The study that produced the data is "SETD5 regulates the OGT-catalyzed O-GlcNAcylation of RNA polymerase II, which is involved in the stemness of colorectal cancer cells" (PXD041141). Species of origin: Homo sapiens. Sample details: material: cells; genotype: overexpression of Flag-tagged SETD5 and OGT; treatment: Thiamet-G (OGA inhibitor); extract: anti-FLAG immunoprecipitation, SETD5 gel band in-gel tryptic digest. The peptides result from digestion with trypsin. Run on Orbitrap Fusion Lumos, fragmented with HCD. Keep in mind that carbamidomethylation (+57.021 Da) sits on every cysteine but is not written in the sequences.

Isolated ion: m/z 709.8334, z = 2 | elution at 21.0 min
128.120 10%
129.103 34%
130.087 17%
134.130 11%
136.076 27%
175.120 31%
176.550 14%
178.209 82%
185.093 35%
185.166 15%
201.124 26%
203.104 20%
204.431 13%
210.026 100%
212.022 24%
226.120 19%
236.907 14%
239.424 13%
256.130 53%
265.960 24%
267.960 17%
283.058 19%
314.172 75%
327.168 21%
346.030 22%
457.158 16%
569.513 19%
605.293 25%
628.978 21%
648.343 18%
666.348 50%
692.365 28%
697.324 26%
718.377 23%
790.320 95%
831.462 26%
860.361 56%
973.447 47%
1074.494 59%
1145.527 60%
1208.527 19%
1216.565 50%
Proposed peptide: TTAATLM[+31.9898]NAYSSR
Estimated probability: 0.90
Lower-ranked matches: none
PTMs: dioxidation on M7 | Molecular formula: C57H95N17O23S | Calculated mass: 1417.6507 Da | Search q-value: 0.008 | Protein's organism: Homo sapiens | Neutral mass: 1417.652 Da
Ion assignments: 175.12 y1 +R; 697.32 y6; 860.36 y7 +M[+31.9898]; 973.45 y8 +L; 1074.49 y9 +T; 1145.53 y10 +A; 1216.57 y11 +A; 203.10 b2 +TT; 185.09 b2-H2O; 256.13 b3-H2O; 327.17 b4-H2O; 136.08 Y immonium